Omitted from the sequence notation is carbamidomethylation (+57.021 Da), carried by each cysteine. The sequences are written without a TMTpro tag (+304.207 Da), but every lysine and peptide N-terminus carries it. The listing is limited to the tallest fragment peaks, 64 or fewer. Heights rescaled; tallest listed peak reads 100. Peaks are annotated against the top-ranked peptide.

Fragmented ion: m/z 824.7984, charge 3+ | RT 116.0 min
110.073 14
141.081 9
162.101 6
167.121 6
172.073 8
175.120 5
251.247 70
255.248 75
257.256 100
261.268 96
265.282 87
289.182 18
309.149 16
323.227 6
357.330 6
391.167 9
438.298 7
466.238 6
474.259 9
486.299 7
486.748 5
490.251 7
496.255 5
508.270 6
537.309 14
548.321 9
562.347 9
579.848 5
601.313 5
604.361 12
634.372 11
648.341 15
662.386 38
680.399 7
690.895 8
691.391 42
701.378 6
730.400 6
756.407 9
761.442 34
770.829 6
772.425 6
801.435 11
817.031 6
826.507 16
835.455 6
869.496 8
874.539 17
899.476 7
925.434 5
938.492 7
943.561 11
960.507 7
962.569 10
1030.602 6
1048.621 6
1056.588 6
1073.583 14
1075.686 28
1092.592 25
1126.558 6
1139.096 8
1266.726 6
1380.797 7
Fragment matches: 960.507 y6 | 1073.583 y7 | 537.309 y7(2+) | 1380.797 y10 | 690.895 y10(2+) | 756.407 y11(2+) | 662.386 b4 | 761.442 b5 | 874.539 b6 | 1092.592 b8 | 772.425 y4-NH3 | 1056.588 y7-NH3 | 1266.726 y9-NH3 | 943.561 b7-H2O | 110.073 imm(H)
ID: SNGVVLSMPPIINGNHSK
Probability: 0.65
Alternative assignments: none of these (0.35)
Neutral mass: 2471.373 Da

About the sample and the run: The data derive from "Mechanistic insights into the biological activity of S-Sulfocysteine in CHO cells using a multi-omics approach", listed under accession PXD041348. Species sampled: Cricetulus griseus. The sample: run type: fraction series; strain: CHO-K1 GS; material: cells; extract: tryptic peptides, high pH reversed-phase fraction; fraction: fraction 4. Digestion of the proteins employed trypsin. The spectra were recorded on timsTOF Pro.